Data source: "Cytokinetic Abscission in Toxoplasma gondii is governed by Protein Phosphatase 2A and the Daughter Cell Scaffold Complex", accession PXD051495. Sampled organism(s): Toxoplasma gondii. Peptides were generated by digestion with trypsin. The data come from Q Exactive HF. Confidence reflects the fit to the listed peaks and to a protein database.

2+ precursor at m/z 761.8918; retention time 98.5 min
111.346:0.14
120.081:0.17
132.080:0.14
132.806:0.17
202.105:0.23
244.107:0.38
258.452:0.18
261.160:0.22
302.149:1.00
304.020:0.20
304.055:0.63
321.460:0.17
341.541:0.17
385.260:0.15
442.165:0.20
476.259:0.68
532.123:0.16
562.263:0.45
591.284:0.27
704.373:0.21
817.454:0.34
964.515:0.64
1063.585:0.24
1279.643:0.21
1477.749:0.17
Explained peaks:
y4	476.259
y5	591.284
y6	704.373
y7	817.454
y8	964.515
y9	1063.585
y11	1279.643
b2	244.107
b4-H2O	442.165
int FL	261.160
int GFP	302.149
Imm-F	120.081
Call: GWSEVFLIDGFPR
Certainty: secure
Modifications: none | Mass error: +4.9 ppm | Matched intensity: 61% | Backbone bonds with an ion: 7 of 12 | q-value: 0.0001 | Protein: UMP-CMP kinase (TGME49_257740, A0A125YI06) | Protein positions: 297-309 | Organism: Toxoplasma gondii | Precursor neutral mass: 1521.769 Da | Order taken from the database: G1-W2, S3-E4, G10-R13